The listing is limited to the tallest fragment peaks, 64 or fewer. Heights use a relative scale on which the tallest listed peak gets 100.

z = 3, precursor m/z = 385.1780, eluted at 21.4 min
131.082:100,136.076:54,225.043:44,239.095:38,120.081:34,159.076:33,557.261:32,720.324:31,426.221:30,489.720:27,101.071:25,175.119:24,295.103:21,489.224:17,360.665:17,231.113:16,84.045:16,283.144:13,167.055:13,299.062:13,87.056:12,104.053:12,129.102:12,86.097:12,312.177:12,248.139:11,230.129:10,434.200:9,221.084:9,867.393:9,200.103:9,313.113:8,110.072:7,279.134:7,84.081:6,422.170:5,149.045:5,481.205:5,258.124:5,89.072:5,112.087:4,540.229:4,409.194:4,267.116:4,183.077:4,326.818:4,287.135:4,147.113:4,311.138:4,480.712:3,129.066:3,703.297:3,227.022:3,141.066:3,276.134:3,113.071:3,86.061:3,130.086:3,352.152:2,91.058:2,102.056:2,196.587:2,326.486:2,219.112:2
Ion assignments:
m/z 175.119: y1 +R
m/z 312.177: y2 +H
m/z 426.221: y3 +N
m/z 557.261: y4 +M
m/z 279.134: y4^2+
m/z 720.324: y5 +Y
m/z 360.665: y5^2+
m/z 867.393: y6 +F
m/z 159.076: b2 +SA
m/z 287.135: b3 +Q
m/z 434.200: b4 +F
m/z 409.194: y3-17
m/z 540.229: y4-17
m/z 703.297: y5-17
m/z 352.152: y5-17^2+
m/z 489.720: y7-17^2+
m/z 141.066: b2-18
m/z 481.205: b8-18^2+
m/z 131.082: a2
m/z 200.103: int. AQ
m/z 248.139: int. QF-28
m/z 276.134: int. QF
m/z 283.144: int. FY-28
m/z 311.138: int. FY
m/z 84.045: Imm-Q-17
m/z 87.056: Imm-N
m/z 101.071: Imm-Q
m/z 104.053: Imm-M
m/z 110.072: Imm-H
m/z 112.087: Imm-R-17
m/z 120.081: Imm-F
m/z 136.076: Imm-Y
Hits:
1) SAQFYMNHR, probability 99%
Chemical formula: C50H72N16O14S
Calculated mass: 1152.5135 Da
Matched intensity: 66%
Bond coverage: 7 of 8
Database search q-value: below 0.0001
From protein: Small ribosomal subunit protein uS2 (rpsB, A1B8E9)
Taxon: Paracoccus denitrificans
Stretches of unproven order: S1-A2

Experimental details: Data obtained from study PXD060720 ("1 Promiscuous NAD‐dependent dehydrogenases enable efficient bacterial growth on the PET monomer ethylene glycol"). The material is from Paracoccus denitrificans SD1. The sample: material: cells. Digestion enzyme: trypsin. Note that the data were acquired on Orbitrap Exploris 480 with HCD fragmentation.